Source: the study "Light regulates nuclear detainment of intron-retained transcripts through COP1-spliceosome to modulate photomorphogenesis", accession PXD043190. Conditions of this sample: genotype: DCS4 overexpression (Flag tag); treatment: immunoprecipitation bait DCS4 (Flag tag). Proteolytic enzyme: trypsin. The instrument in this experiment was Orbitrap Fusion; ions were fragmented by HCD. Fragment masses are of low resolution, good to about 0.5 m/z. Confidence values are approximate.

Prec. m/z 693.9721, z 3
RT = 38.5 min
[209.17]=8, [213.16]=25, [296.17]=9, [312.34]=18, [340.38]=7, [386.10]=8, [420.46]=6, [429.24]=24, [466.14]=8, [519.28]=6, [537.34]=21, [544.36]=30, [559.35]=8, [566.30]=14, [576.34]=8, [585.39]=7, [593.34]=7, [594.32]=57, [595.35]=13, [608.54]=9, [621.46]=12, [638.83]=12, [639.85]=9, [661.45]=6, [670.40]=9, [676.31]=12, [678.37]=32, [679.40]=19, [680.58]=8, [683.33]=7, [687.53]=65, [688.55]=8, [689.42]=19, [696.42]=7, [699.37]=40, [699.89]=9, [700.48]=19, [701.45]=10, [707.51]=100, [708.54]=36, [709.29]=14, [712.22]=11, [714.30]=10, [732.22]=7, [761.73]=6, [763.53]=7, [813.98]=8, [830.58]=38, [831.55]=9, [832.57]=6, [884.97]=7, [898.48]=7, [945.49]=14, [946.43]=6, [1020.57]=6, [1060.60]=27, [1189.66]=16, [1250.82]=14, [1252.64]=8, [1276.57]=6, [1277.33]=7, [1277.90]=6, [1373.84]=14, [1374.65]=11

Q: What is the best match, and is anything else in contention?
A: AHGTAVGLPSEDDMGNSEVGH
Reliability: 99%
Next best: n/a

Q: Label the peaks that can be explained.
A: b2 209.17 | y2 213.16 | y3 312.34 | b5-18 420.46 | b6-18 519.28 | b6 537.34 | b12-18^2 559.35 | b7-18 576.34 | b7 594.32 | y12^2 638.83 | y13-18^2 678.37 | y13^2 687.53 | b8-18 689.42 | y7 699.37 | b8 707.51 | b8+i 708.54 | y15-18^2 763.53 | y8 830.58 | y8+i 831.55 | b18^2 884.97 | y9 945.49 | y9+i 946.43 | b11 1020.57 | y10 1060.60 | y11 1189.66 | b13 1250.82 | y12 1276.57 | y13 1373.84 | y13+i 1374.65